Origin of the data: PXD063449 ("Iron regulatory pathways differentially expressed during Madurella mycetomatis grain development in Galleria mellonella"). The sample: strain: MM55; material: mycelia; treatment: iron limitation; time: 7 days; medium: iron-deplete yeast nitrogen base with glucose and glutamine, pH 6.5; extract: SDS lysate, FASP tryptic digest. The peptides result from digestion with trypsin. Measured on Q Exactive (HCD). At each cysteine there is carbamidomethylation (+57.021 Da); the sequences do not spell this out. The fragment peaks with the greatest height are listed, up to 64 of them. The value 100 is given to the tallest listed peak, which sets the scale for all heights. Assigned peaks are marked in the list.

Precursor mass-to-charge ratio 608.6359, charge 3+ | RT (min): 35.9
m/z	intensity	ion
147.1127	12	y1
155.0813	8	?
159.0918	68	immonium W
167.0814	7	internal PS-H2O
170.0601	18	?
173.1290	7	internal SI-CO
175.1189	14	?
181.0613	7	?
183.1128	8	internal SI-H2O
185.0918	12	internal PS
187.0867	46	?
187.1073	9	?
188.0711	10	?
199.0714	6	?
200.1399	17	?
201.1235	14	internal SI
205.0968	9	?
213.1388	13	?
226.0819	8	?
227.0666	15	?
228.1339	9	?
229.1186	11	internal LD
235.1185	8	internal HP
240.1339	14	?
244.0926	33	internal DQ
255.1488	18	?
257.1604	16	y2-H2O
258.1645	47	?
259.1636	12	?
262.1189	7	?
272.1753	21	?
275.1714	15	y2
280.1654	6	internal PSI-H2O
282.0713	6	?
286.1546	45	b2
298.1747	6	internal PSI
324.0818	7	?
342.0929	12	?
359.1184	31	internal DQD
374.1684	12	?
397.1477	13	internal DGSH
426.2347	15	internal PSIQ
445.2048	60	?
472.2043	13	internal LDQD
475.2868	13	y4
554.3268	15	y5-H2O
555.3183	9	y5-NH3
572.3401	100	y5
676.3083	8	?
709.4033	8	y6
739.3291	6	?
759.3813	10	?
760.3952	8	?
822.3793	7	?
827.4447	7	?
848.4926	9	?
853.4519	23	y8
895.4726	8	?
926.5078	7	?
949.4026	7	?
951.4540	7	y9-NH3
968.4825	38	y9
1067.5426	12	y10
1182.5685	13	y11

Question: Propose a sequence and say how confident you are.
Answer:
1. VWLDQDVDGSHPSIQK | very high

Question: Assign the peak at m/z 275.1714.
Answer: For m/z 275.1714, the assignment is y2: the last 2 residues (QK), charge 1+.

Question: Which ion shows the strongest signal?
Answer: Assignment for m/z 572.3401: y5, i.e. the last 5 residues (PSIQK), charge 1+.

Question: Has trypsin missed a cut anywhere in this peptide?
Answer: No missed cleavages.

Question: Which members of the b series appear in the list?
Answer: b2.